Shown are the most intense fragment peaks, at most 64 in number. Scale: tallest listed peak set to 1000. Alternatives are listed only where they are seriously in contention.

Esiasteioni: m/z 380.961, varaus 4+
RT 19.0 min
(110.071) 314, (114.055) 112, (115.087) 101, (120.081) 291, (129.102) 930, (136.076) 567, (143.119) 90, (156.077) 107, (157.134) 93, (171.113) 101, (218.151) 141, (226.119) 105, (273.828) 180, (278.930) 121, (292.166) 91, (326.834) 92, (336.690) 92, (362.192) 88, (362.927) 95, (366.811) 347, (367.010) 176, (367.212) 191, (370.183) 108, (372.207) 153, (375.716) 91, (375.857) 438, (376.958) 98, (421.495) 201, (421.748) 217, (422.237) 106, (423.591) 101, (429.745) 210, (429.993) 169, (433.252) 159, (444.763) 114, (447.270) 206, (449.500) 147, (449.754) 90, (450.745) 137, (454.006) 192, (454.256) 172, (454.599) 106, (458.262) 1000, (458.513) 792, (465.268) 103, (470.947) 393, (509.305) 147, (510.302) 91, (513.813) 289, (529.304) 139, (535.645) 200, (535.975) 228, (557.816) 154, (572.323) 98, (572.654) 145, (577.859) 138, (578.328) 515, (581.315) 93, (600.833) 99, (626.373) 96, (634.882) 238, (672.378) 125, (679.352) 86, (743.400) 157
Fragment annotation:
| m/z | ion |
|---|---|
| 218.15 | y2 +KA |
| 509.31 | y4 +YK |
| 672.38 | y5 +Y |
| 336.69 | y5++ |
| 743.40 | y6 +A |
| 372.21 | y6++ |
| 421.75 | y7++ +V |
| 679.35 | b6 |
| 226.12 | b2-NH3 |
| 362.19 | b3-H2O |
| 110.07 | immonium H |
| 136.08 | immonium Y |
Call: NKHVEAVAYYKKA [very likely]
PTMs: none; Matched intensity: 17%; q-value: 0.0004; Protein match: Small glutamine-rich tetratricopeptide repeat-containing protein alpha (SGTA, O43765); Position in protein: 173-185

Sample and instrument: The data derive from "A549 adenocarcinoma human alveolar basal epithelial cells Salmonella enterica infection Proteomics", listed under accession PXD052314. Species listed for the study: Escherichia coli and Homo sapiens. Conditions of this sample: strain: A549; material: cells. The peptides were measured without protease digestion. For these measurements the instrument was Orbitrap Exploris 480 and fragmentation was done by HCD.